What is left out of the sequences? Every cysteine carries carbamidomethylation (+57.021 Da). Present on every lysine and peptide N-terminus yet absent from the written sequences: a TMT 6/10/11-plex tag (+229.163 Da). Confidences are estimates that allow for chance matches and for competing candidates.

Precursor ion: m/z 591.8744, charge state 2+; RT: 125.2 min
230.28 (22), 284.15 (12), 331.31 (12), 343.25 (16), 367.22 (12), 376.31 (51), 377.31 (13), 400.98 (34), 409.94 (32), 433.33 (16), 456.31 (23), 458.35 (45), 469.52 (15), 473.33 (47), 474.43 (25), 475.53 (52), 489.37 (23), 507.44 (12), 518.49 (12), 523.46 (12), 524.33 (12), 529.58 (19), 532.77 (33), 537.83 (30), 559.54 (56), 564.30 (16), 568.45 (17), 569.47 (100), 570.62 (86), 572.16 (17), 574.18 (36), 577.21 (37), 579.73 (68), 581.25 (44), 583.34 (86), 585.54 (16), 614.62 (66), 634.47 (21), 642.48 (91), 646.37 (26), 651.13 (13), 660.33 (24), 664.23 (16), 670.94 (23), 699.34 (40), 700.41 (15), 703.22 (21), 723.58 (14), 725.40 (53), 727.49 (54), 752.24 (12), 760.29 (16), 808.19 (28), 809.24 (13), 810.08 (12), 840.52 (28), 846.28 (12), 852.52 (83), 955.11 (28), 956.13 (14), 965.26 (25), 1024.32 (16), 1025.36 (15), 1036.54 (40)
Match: LDGVIPLAR - 0.95
PTMs: only the fixed ones
Chemical formula: C51[13C]4H96N13[15N]O14
From protein: Syntabulin (SYBU, Q9NX95)
Observed mass: 1181.734 Da
Explained peaks:
- 343.25: b1
- 456.31: y4
- 458.35: b2
- 569.47: y5
- 725.40: y7
- 727.49: b5
- 840.52: y8

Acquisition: Sample species: Homo sapiens. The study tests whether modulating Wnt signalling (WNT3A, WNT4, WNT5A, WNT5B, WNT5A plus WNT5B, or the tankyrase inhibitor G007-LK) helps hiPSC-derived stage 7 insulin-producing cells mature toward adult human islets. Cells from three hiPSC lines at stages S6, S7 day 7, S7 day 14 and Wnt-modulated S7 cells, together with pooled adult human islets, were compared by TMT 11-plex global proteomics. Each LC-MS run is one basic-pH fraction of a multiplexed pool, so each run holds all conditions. Experimental condition: run type: fraction series; material: hiPSC-derived pancreatic endocrine cells and adult pancreatic islets (mixed in TMT pool); extract: basic pH reversed-phase peptide fraction. Digestion of the proteins employed trypsin. MS instrument: Orbitrap Fusion | fragmentation: CID. Fragment masses are of low resolution, good to about 0.5 m/z.